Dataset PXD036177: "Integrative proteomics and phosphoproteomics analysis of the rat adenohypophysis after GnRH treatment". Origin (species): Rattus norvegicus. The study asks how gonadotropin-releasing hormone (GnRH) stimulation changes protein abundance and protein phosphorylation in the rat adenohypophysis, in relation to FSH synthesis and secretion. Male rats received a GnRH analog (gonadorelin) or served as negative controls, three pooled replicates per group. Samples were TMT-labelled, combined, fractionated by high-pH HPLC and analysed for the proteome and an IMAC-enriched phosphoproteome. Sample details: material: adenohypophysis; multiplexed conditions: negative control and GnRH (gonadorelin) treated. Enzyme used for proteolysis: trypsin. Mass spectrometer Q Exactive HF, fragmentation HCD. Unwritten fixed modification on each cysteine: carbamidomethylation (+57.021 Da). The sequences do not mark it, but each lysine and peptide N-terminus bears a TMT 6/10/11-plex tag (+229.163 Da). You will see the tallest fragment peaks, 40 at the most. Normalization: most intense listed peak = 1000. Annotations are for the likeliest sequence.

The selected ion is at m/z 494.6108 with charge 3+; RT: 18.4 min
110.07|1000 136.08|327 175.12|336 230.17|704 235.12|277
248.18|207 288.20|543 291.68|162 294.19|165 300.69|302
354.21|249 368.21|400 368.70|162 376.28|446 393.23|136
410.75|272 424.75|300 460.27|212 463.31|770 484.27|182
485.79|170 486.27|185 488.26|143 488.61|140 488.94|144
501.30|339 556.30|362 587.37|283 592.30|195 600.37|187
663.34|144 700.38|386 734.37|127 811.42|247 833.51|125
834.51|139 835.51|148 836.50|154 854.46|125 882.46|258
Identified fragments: 376.28 (y1 +K), 463.31 (y2 +S), 600.37 (y3 +H), 300.69 (y3 2+), 393.23 (b1 +Y), 556.30 (b2 +Y), 811.42 (b5 +PTG), 882.46 (b6 +A), 291.68 (y3-H2O 2+), 854.46 (a6), 488.61 (precursor-H2O 3+), 110.07 (imm. H), 136.08 (imm. Y), 230.17 (whole tag), 488.94 (precursor-H2O 3+ M+1)
Proposed peptide: YYPTGAHSK, probability 99%
Calculated mass: 1480.8080 Da | Precursor mass error: +1.7 ppm | Cleavages seen: 6 of 8 | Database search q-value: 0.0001 | Protein match: Sema domain, immunoglobulin domain (Ig), short basic domain, secreted, (Semaphorin) 3E (Predicted) (Sema3e, A6K5F8) | Position in protein: 547-555 | Residues the ladder does not order: P3-G5